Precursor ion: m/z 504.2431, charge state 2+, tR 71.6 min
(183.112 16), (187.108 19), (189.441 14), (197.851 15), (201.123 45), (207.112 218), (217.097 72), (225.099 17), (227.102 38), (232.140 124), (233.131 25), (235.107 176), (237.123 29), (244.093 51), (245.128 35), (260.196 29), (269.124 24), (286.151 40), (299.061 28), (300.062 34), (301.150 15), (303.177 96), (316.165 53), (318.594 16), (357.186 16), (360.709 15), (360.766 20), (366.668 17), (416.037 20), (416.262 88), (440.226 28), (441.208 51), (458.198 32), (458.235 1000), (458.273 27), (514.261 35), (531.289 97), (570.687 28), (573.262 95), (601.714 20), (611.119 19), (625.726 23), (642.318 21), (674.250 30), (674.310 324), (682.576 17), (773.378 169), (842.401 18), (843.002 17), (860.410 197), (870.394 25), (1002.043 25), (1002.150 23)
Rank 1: FSVTDPEGR
Confidence in the match: 0.99
Modifications: none; Formula: C43H66N12O16; Intensity explained: 71%; Bonds covered: 6 of 8; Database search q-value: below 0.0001; Protein: Acetate kinase (ackA, Q8KC99); Location: 61-69; Protein's organism: Chlorobaculum tepidum; Stretches of unproven order: P6-E7, G8-R9
Ions assigned:
(183.112 16) = int. VT-H2O, (187.108 19) = int. SV, (189.441 14) = ?, (197.851 15) = ?, (201.123 45) = int. VT, (207.112 218) = a2, (217.097 72) = b2-H2O, (225.099 17) = ?, (227.102 38) = int. PE, (232.140 124) = y2, (233.131 25) = ?, (235.107 176) = b2, (237.123 29) = ?, (244.093 51) = ?, (245.128 35) = ?, (260.196 29) = ?, (269.124 24) = ?, (286.151 40) = ?, (299.061 28) = ?, (300.062 34) = ?, (301.150 15) = ?, (303.177 96) = ?, (316.165 53) = b3-H2O, (318.594 16) = ?, (357.186 16) = ?, (360.709 15) = ?, (360.766 20) = ?, (366.668 17) = ?, (416.037 20) = ?, (416.262 88) = ?, (440.226 28) = y4-H2O, (441.208 51) = y4-NH3, (458.198 32) = ?, (458.235 1000) = y4, (458.273 27) = ?, (514.261 35) = ?, (531.289 97) = ?, (570.687 28) = ?, (573.262 95) = y5, (601.714 20) = ?, (611.119 19) = ?, (625.726 23) = ?, (642.318 21) = ?, (674.250 30) = ?, (674.310 324) = y6, (682.576 17) = ?, (773.378 169) = y7, (842.401 18) = y8-H2O, (843.002 17) = ?, (860.410 197) = y8, (870.394 25) = ?, (1002.043 25) = ?, (1002.150 23) = ?

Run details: The sample comes from Chlorobaculum tepidum TLS. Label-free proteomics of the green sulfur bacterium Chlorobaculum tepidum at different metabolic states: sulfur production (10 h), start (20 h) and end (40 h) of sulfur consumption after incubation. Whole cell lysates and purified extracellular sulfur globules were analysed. Recorded for this sample: material: whole cell lysate; time: 40 hours post incubation. Enzyme used for proteolysis: trypsin. MS/MS fragmentation: HCD.